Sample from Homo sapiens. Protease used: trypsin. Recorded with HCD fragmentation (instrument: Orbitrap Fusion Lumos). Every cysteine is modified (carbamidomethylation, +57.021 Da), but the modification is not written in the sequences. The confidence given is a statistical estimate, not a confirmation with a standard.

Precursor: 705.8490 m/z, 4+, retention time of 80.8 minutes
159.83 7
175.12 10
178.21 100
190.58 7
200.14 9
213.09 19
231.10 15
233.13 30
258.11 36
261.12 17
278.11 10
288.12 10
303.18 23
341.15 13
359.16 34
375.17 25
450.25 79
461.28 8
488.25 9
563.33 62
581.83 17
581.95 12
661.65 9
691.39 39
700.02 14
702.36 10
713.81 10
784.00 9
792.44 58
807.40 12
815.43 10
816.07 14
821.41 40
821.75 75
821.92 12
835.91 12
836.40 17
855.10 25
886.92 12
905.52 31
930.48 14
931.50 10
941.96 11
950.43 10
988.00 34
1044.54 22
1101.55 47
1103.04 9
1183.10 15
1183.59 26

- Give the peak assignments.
  175.12 y1
303.18 y3
450.25 y4
563.33 y5
691.39 y6
792.44 y7
905.52 y8
930.48 y15++
988.00 y16++
1044.54 y17++
1101.55 y18++
1183.10 y19++
821.41 y20+++
855.10 y21+++
258.11 b3
359.16 b4
341.15 b4-H2O
213.09 int ET-H2O
231.10 int ET
233.13 int PY-CO
261.12 int PY
278.11 int YN
288.12 int GET
375.17 int PYN
821.75 y20+++ isotope

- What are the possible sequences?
  AGETPYNIDCSHQK(+114.04)SILTQIFGAR
Conf.: near certain, 99%

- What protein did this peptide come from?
  Kinase D-interacting substrate of 220 kDa (KIDINS220, Q9ULH0), residues 403 to 426.

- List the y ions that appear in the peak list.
  y1, y3, y4, y5, y6, y7, y8, y15, y16, y17, y18, y19, y20 and y21.